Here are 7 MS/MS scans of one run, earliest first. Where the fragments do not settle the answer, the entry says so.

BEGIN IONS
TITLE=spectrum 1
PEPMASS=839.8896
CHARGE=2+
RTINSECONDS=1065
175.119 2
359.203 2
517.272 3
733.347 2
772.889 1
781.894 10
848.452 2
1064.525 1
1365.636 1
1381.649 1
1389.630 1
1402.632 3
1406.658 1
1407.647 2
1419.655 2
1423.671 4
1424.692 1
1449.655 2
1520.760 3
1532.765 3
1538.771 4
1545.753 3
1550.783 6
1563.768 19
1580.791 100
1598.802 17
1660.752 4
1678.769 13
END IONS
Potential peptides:
* (+304.21)-S(+79.97)SSRGSSEASPSR (0.30)
* (+304.21)-SSSRGS(+79.97)SEASPSR (0.20)
* (+304.21)-SS(+79.97)SRGSSEASPSR (0.20)
* (+304.21)-SSS(+79.97)RGSSEASPSR (0.20)
Positional isomers that this scan does not fully resolve.
Measured neutral mass: 1677.765 Da
Fragment matches (best match): {"175.119": "y1", "359.203": "y3", "517.272": "y5", "733.347": "y7", "848.452": "b6-H3PO4", "1064.525": "b8-H3PO4", "1406.658": "b12-H3PO4", "1678.769": "parent"}

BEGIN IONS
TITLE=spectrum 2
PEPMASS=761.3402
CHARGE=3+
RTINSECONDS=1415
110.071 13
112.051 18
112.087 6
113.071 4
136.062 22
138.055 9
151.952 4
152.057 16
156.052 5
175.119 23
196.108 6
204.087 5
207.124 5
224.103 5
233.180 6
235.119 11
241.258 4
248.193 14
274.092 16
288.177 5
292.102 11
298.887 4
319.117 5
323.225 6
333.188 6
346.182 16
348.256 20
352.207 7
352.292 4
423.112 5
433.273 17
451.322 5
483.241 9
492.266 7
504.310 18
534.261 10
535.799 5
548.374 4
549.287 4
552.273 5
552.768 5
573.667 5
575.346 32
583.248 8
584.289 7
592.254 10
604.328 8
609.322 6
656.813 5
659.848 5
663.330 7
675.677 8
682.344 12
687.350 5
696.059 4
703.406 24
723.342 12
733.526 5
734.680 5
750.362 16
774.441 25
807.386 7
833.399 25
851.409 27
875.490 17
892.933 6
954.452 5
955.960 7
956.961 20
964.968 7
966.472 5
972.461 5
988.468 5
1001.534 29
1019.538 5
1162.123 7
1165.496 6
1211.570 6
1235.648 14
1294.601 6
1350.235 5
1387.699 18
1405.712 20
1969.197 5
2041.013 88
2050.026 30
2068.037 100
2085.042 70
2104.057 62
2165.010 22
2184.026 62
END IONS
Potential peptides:
* (+304.21)-QAAQATGS(+79.97)PHTS(+79.97)PTHGGGR (0.95)
Precursor mass error: +1.1 ppm
Measured neutral mass: 2280.999 Da
Fragment matches: {"110.071": "imm H", "112.087": "imm R-NH3", "175.119": "y1", "346.182": "y4", "433.273": "b1", "483.241": "y5", "504.310": "b2", "575.346": "b3", "583.248": "y11-H2O^2+", "584.289": "y6", "592.254": "y11^2+", "663.330": "y7-H2O", "703.406": "b4", "750.362": "y8-H3PO4", "774.441": "b5", "851.409": "y9-H3PO4", "875.490": "b6", "988.468": "y10-H3PO4", "1001.534": "b8-H3PO4", "1165.496": "y11-H2O", "1235.648": "b10-H3PO4"}

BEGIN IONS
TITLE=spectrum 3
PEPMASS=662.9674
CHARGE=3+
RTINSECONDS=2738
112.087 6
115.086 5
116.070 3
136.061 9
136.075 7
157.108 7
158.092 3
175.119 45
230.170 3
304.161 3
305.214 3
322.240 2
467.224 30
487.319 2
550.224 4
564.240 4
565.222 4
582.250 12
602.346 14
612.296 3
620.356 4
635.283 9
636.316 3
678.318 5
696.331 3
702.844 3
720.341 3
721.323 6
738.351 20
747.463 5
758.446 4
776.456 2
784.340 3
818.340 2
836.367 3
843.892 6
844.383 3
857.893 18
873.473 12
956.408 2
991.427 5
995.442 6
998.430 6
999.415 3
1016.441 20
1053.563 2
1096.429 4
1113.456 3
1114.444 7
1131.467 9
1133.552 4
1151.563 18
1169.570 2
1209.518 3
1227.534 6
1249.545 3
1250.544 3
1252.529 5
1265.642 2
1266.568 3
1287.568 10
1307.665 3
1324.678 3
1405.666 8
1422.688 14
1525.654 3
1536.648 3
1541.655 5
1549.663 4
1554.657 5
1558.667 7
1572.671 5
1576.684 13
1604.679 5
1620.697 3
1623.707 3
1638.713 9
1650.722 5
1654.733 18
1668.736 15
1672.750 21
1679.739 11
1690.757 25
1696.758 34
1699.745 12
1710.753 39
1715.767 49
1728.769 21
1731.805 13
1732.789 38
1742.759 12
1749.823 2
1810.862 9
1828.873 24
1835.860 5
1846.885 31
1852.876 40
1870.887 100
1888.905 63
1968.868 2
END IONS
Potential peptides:
* (+304.21)-S(+79.97)IDRDYDRDYER (0.99)
Precursor mass error: -0.1 ppm
Measured neutral mass: 1985.880 Da
Fragment matches: {"112.087": "imm R-NH3", "136.075": "imm Y", "157.108": "y1-H2O", "158.092": "y1-NH3", "175.119": "y1", "304.161": "y2", "305.214": "cleaved tag", "467.224": "y3", "487.319": "b2-H3PO4", "550.224": "int DRDY", "564.240": "y4-H2O", "565.222": "y4-NH3", "582.250": "y4", "602.346": "b3-H3PO4", "635.283": "y9-H2O^2+", "720.341": "y5-H2O", "721.323": "y5-NH3", "738.351": "y5", "758.446": "b4-H3PO4", "873.473": "b5-H3PO4", "998.430": "y7-H2O", "999.415": "y7-NH3", "1016.441": "y7", "1113.456": "y8-H2O", "1114.444": "y8-NH3", "1131.467": "y8", "1151.563": "b7-H3PO4", "1249.545": "b7", "1250.544": "b7 M+1", "1287.568": "y9", "1307.665": "b8-H3PO4", "1422.688": "b9-H3PO4"}

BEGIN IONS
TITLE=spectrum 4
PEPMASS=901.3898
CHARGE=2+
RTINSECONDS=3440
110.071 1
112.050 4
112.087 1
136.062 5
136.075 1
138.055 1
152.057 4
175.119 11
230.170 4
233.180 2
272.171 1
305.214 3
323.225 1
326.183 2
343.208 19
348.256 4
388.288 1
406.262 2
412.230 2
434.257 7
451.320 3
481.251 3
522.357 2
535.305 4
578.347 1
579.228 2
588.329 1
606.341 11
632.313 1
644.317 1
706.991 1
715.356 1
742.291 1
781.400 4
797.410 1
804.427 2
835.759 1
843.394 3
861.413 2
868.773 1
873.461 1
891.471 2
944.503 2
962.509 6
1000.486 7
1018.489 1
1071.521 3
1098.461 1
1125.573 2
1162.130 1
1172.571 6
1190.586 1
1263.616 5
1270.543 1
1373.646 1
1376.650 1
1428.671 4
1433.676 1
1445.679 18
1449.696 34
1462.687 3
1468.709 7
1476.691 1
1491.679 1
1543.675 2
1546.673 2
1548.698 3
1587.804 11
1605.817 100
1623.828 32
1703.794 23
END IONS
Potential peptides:
* (+304.21)-ETAPTSAYS(+79.97)S(+79.97)PAR (0.98)
Precursor mass error: -0.4 ppm
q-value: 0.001
Measured neutral mass: 1800.765 Da
Fragment matches: {"112.087": "imm R-NH3", "136.075": "imm Y", "175.119": "y1", "305.214": "cleaved tag", "326.183": "y3-NH3", "343.208": "y3", "406.262": "a1", "412.230": "y4-H3PO4", "434.257": "b1", "535.305": "b2", "578.347": "a3", "579.228": "y5-H3PO4", "588.329": "b3-H2O", "606.341": "b3", "742.291": "y6-H3PO4", "873.461": "b6-H2O", "891.471": "b6", "944.503": "b7-H2O", "962.509": "b7", "1098.461": "y10-H3PO4", "1125.573": "b8", "1270.543": "y12-H3PO4"}

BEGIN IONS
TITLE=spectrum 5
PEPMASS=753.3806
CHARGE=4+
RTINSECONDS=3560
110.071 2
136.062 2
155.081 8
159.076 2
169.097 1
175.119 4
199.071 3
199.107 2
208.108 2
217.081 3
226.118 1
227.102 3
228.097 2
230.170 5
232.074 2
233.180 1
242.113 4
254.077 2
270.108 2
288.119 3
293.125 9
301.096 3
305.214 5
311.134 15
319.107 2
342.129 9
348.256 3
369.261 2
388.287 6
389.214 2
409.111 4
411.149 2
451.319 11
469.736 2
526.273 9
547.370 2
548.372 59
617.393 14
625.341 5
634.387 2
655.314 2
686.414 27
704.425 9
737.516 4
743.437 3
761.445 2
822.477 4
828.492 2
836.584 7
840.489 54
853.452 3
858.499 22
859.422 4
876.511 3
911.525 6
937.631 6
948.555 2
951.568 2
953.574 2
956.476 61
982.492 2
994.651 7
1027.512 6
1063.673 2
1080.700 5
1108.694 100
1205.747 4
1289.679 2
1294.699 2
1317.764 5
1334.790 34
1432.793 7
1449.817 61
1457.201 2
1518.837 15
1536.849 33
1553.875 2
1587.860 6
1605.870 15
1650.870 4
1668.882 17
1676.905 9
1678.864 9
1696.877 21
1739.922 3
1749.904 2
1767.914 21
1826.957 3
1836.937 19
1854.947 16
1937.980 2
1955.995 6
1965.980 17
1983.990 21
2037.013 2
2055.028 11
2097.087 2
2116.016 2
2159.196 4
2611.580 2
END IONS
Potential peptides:
* (+304.21)-K(+304.21)VTGNPEDSC(+57.02)ASEAPGSS(+79.97)PK(+304.21) (0.95)
Precursor mass error: -0.1 ppm
Measured neutral mass: 3009.493 Da
Fragment matches: {"155.081": "int PG", "159.076": "int TG", "169.097": "int AP", "199.071": "int SE-H2O", "199.107": "int PE-CO", "217.081": "int SE", "226.118": "int APG", "227.102": "int PE", "232.074": "int C(+57.02)A", "242.113": "int PGS", "270.108": "int ASE-H2O", "288.119": "int ASE", "301.096": "int SC(+57.02)A-H2O", "305.214": "cleaved tag", "319.107": "int SC(+57.02)A", "342.129": "int PED", "369.261": "b1^2+", "409.111": "int PGSS(+79.97)", "451.319": "y1", "469.736": "y6-H2O^2+", "548.372": "y2", "617.393": "y3-H3PO4", "704.425": "y4-H3PO4", "737.516": "b1", "761.445": "y5-H3PO4", "836.584": "b2", "858.499": "y6-H3PO4", "859.422": "y5", "937.631": "b3", "956.476": "y6", "994.651": "b4", "1027.512": "y7", "1080.700": "a5", "1108.694": "b5", "1205.747": "b6", "1317.764": "b7-NH3", "1334.790": "b7", "1432.793": "b8-NH3", "1449.817": "b8", "1518.837": "b9-H2O", "1536.849": "b9", "1668.882": "a10", "1678.864": "b10-H2O", "1696.877": "b10", "1739.922": "a11", "1749.904": "b11-H2O", "1767.914": "b11", "1826.957": "a12", "1836.937": "b12-H2O", "1854.947": "b12", "1955.995": "a13", "1965.980": "b13-H2O", "1983.990": "b13", "2037.013": "b14-H2O", "2055.028": "b14"}

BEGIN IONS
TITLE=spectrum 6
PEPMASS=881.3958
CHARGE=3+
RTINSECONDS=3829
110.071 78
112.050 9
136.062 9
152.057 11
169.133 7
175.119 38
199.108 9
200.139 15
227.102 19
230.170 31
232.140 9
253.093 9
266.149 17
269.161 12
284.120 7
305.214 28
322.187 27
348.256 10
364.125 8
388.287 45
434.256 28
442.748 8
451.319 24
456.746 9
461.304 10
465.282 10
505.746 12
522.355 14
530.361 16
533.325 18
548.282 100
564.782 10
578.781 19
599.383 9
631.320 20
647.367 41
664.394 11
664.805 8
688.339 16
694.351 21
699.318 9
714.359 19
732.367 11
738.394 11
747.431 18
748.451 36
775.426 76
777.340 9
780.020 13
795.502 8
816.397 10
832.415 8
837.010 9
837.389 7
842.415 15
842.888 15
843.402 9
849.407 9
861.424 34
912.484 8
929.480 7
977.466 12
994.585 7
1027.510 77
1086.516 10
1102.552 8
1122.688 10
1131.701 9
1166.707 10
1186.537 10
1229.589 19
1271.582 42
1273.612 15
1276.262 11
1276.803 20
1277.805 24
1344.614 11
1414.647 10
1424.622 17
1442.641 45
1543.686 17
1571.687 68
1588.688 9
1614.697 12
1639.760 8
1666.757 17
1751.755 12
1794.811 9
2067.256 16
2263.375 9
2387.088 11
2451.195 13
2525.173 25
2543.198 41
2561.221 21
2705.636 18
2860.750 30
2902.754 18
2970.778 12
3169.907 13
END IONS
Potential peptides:
* (+304.21)-EVNQHDEDGNELQTT(+79.97)PEFR (0.95)
Precursor mass error: +1.4 ppm
Measured neutral mass: 2641.166 Da
Fragment matches: {"110.071": "imm H", "175.119": "y1", "199.108": "int PE-CO", "227.102": "int PE", "253.093": "int HD", "305.214": "cleaved tag", "322.187": "y2", "434.256": "b1", "456.746": "b5^2+", "505.746": "b6-NH3^2+", "533.325": "b2", "548.282": "y4", "578.781": "b7^2+", "631.320": "y5-H3PO4", "647.367": "b3", "664.805": "b9^2+", "732.367": "y6-H3PO4", "747.431": "a4", "775.426": "b4", "777.340": "b11-H2O^2+", "842.888": "b12^2+", "912.484": "b5", "1027.510": "b6", "1102.552": "y9-H3PO4", "1271.582": "b8", "1273.612": "y11-H3PO4", "1414.647": "a10", "1424.622": "b10-H2O", "1442.641": "b10", "1543.686": "a11", "1571.687": "b11", "1666.757": "b12-H2O", "1794.811": "b13-H2O"}

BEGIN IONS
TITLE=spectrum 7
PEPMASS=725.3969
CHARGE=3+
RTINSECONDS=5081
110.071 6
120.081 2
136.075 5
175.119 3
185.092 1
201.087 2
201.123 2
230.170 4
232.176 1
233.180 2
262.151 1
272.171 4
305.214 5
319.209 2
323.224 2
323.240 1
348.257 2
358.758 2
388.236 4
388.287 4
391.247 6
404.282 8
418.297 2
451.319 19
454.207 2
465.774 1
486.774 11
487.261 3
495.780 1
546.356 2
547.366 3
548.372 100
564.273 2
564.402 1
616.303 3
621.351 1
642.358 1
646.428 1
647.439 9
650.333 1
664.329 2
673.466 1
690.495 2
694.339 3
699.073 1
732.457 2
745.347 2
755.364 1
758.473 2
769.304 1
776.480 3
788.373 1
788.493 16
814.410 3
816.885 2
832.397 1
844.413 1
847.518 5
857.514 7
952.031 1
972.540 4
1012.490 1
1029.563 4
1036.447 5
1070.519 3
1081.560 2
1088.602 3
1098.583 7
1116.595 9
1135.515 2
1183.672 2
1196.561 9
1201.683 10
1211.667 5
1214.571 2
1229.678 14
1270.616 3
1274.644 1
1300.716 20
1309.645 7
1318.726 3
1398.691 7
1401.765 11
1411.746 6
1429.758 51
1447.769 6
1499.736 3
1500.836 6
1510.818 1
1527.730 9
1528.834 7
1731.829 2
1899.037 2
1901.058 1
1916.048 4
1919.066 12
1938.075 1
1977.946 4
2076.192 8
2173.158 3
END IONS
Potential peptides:
* (+304.21)-RLVDS(+79.97)DGSLAEVPK(+304.21) (0.99)
Precursor mass error: +2.2 ppm
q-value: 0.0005
Measured neutral mass: 2173.169 Da
Fragment matches: {"201.087": "int AE", "201.123": "int SL", "305.214": "cleaved tag", "451.319": "y1", "486.774": "b6-H3PO4^2+", "548.372": "y2", "564.273": "b7^2+", "647.439": "y3", "664.329": "b9^2+", "673.466": "b3", "755.364": "b11-H2O^2+", "758.473": "y4-H2O", "776.480": "y4", "788.493": "b4", "847.518": "y5", "857.514": "b5-H3PO4", "972.540": "b6-H3PO4", "1029.563": "b7-H3PO4", "1070.519": "b6", "1116.595": "b8-H3PO4", "1196.561": "b8-H2O", "1201.683": "y9-H2O", "1214.571": "b8", "1229.678": "b9-H3PO4", "1300.716": "b10-H3PO4", "1309.645": "b9-H2O", "1398.691": "b10", "1429.758": "b11-H3PO4", "1499.736": "a11", "1527.730": "b11", "1528.834": "b12-H3PO4"}

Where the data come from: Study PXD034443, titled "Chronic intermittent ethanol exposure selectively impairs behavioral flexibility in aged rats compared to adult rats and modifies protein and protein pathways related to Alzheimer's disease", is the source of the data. The sample was taken from Rattus norvegicus. Recorded for this sample: material: hippocampus; time: aged (70 weeks old at start); extract: phosphopeptide enrichment; tmt mix: ethanol gavage and water gavage rats; fraction: 11. Proteolysis was carried out with trypsin. The spectra were recorded on Q Exactive HF.